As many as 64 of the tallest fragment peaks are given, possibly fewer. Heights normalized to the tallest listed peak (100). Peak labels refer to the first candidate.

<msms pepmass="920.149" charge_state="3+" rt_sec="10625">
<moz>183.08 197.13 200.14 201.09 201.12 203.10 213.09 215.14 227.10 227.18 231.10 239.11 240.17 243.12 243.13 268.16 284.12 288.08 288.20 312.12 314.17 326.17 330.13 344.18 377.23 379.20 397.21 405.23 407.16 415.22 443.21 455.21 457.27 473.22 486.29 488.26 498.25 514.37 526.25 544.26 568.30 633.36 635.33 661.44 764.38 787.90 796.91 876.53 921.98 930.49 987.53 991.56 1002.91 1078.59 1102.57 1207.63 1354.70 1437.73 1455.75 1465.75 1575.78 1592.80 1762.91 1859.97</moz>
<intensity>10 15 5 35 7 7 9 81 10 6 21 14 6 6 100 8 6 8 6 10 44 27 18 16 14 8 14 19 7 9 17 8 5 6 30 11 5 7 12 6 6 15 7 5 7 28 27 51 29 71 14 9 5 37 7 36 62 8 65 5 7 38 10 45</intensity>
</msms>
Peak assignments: 183.08 internal-EA-H2O; 201.09 internal-EA; 203.10 internal-TE-CO; 213.09 internal-TE-H2O; 215.14 a2; 227.18 internal-LI; 231.10 internal-TE; 239.11 internal-HT; 243.13 b2; 268.16 internal-IPG; 288.20 y2; 312.12 internal-EAE-H2O; 314.17 b3; 326.17 internal-ELT-H2O; 330.13 internal-EAE; 344.18 internal-ELT; 397.21 internal-EIPG; 405.23 internal-PGIH; 415.22 a4; 443.21 b4; 457.27 internal-LTEI; 473.22 internal-ELTE; 514.37 y4; 661.44 y5; 787.90 y13-H2O(2+); 796.91 y13(2+); 876.53 y7; 921.98 y16-NH3(2+); 930.49 y16(2+); 991.56 y8; 1078.59 y9; 1207.63 y10; 1354.70 y11; 1437.73 y12-H2O; 1455.75 y12; 1575.78 y13-NH3; 1592.80 y13; 1762.91 y15; 1859.97 y16
Sequence: IEAELTEIPGIHTFESDTNFLIIR
Est. probability: 98%
Formula: C125H196N30O40
Theoretical neutral mass: 2757.4225 Da
Matched intensity: 82%
Protein's organism: Chlorobaculum tepidum
Observed mass: 2757.425 Da
Order taken from the database: I1-E2, L5-I8, G10-I11, T18-N19, I23-R24

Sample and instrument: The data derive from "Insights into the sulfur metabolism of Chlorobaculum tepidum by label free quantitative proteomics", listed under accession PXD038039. Origin (species): Chlorobaculum tepidum TLS. Sample conditions: material: whole cell lysate; time: 40 hours post incubation. Protease for the digest: trypsin. The fragments were produced by HCD.